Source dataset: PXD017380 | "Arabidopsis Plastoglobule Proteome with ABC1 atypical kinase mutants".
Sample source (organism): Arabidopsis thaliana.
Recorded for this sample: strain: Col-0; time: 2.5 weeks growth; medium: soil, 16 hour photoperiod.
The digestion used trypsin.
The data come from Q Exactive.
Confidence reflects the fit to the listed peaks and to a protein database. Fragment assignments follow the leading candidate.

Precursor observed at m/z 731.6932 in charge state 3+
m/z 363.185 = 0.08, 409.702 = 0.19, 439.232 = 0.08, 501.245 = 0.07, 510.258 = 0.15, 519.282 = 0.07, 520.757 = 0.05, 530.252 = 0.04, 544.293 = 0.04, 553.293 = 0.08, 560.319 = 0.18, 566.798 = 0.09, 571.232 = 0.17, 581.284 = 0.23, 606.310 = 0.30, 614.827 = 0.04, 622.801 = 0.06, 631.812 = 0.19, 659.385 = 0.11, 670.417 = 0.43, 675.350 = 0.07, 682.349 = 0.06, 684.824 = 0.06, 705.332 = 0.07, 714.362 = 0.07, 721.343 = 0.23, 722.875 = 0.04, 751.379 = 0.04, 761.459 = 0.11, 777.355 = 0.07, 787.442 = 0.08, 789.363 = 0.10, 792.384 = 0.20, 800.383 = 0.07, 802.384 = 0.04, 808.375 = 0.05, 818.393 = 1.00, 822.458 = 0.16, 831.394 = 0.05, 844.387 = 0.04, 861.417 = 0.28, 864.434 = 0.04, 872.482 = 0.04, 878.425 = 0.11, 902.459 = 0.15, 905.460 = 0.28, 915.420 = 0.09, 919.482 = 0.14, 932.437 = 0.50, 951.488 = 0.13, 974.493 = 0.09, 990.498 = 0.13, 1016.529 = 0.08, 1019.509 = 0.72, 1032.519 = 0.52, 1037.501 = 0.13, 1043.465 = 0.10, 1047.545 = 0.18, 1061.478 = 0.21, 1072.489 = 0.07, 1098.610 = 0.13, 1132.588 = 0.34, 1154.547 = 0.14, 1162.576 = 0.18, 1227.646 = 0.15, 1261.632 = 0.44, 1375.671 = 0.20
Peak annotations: y3 +DTK (363.185) | y5 +GV (519.282) | y6 +S (606.310) | y7 +D (721.343) | y8 +P (818.393) | y8(2+) (409.702) | y9 +N (932.437) | y10 +E (1061.478) | b5 (581.284) | b7 +PN (792.384) | b8 +I (905.460) | b9 +N (1019.509) | b9(2+) (510.258) | b10 +L (1132.588) | b10(2+) (566.798) | b11 +E (1261.632) | b12 +N (1375.671) | y8-H2O (800.383) | y9-NH3 (915.420) | y10-H2O (1043.465) | y19-H2O(2+) (1037.501) | b9-H2O(2+) (501.245) | b11-NH3(2+) (622.801) | a5 (553.293) | internal PNIN (439.232)
Leading candidate: TGWVHPNINLENPDSGVDTK [99%]
Mods: none
Elemental formula: C95H145N27O33
Calculated mass: 2192.0498 Da
Precursor mass error: +3.6 ppm
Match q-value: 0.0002
Residues the ladder does not order: T1-H5, P6-N7, G16-V17, D18-K20